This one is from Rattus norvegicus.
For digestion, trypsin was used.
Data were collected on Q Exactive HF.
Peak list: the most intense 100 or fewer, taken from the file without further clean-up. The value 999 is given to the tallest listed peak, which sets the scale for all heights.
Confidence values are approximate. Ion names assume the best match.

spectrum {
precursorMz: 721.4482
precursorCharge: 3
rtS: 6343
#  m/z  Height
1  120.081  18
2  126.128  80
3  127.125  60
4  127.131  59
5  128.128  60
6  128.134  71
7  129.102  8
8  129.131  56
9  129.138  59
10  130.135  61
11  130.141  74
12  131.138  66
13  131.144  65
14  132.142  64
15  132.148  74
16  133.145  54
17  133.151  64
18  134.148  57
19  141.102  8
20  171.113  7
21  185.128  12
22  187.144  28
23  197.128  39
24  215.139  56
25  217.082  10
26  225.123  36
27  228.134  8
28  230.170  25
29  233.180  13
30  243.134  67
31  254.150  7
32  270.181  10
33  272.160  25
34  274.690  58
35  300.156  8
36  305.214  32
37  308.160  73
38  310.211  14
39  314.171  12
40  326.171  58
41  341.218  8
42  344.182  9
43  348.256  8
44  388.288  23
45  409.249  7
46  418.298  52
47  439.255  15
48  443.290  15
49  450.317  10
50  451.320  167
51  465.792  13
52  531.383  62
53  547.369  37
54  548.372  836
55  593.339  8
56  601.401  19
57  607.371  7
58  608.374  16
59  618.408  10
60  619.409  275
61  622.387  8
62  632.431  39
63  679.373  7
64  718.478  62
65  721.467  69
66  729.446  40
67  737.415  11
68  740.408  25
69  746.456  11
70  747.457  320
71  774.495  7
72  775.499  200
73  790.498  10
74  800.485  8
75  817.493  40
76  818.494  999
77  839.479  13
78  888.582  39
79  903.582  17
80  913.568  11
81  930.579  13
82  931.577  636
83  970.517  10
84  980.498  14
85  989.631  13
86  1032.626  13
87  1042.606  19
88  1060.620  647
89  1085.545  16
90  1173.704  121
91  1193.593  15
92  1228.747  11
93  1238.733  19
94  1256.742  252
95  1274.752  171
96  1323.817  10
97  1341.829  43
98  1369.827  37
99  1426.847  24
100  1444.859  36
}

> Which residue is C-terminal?
That is lysine (K).

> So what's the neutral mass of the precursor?
In daltons, 2161.323, from (m/z − 1.00728) × 3.

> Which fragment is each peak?
451.320: y1 +K[TMTpro]; 548.372: y2 +P; 274.690: y2++; 619.409: y3 +A; 310.211: y3++; 718.478: y4 +V; 775.499: y5 +G; 888.582: y6 +L; 989.631: y7 +T; 418.298: b1 +[TMTpro]-L; 531.383: b2 +L; 632.431: b3 +T; 747.457: b4 +D; 818.494: b5 +A; 931.577: b6 +L; 1060.620: b7 +E; 1173.704: b8 +L; 1274.752: b9 +T; 1444.859: b11 +LG; 601.401: y3-H2O; 607.371: y9-H2O++; 729.446: b4-H2O; 800.485: b5-H2O; 913.568: b6-H2O; 1042.606: b7-H2O; 1256.742: b9-H2O; 1369.827: b10-H2O; 1426.847: b11-H2O; 790.498: a5; 903.582: a6; 1032.626: a7; 171.113: internal-LG; 185.128: internal-AL; 187.144: internal-LT-CO; 197.128: internal-LT-H2O; 215.139: internal-LT; 217.082: internal-TD; 225.123: internal-LE-H2O; 228.134: internal-GVA; 243.134: internal-LE; 254.150: internal-TLG-H2O; 270.181: internal-LGV; 272.160: internal-TLG; 300.156: internal-DAL; 314.171: internal-ALE; 326.171: internal-ELT-H2O; 341.218: internal-LGVA; 344.182: internal-ELT; 305.214: cleaved tag; 126.128: reporter ion; 127.125: reporter ion; 127.131: reporter ion; 128.128: reporter ion; 128.134: reporter ion; 129.131: reporter ion; 129.138: reporter ion; 130.135: reporter ion; 130.141: reporter ion; 131.138: reporter ion; 131.144: reporter ion; 132.142: reporter ion; 132.148: reporter ion; 133.145: reporter ion; 133.151: reporter ion; 134.148: reporter ion

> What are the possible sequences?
{"[TMTpro]-LLTDALELTLGVAPK[TMTpro]": "99%"}

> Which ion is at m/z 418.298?
m/z 418.298 = b1; the first residue (L), charge 1+.

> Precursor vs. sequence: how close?
Calculation gives m/z 721.4479, hence an error of +0.4 ppm.

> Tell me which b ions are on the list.
b1, b2, b3, b4, b5, b6, b7, b8, b9 and b11.